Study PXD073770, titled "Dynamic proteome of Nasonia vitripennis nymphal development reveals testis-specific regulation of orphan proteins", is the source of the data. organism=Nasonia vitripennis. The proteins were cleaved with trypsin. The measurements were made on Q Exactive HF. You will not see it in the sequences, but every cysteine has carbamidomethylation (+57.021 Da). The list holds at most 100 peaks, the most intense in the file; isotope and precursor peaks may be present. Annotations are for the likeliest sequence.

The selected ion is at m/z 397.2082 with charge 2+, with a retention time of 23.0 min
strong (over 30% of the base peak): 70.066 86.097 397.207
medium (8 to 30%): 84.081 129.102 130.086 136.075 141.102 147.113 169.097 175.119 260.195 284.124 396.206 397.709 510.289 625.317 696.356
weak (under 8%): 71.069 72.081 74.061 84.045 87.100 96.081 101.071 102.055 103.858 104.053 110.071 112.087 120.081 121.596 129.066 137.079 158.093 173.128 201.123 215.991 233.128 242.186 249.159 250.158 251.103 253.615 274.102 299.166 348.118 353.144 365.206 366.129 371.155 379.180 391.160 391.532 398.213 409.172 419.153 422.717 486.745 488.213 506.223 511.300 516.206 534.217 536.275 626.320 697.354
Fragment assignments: 147.113 -> y1 +K, 260.195 -> y2 +L, 510.289 -> y4 +SY, 625.317 -> y5 +D, 696.356 -> y6 +A, 169.097 -> b2 +PA, 284.124 -> b3 +D, 371.155 -> b4 +S, 534.217 -> b5 +Y, 129.102 -> y1-H2O, 130.086 -> y1-NH3, 242.186 -> y2-H2O, 353.144 -> b4-H2O, 516.206 -> b5-H2O, 141.102 -> a2, 506.223 -> a5, 397.207 -> precursor²⁺, 251.103 -> internal SY, 274.102 -> internal ADS, 348.118 -> internal DSY-H2O, 366.129 -> internal DSY, 70.066 -> immonium P, 84.081 -> immonium K-NH3, 86.097 -> immonium L/I, 136.075 -> immonium Y, 71.069 -> immonium P isotope, 87.100 -> immonium L/I isotope, 137.079 -> immonium Y isotope, 397.709 -> precursor²⁺ isotope, 398.213 -> precursor²⁺ 2nd isotope, 626.320 -> y5 isotope, 697.354 -> y6 isotope
Best match: PADSYLK 99%
Molecular formula: C36H56N8O12
Calculated mass: 792.4018 Da
Precursor error: +0.1 ppm
Intensity explained: 79%
Species: Nasonia vitripennis
Precursor neutral mass: 792.402 Da
Residues whose order the peaks leave open: none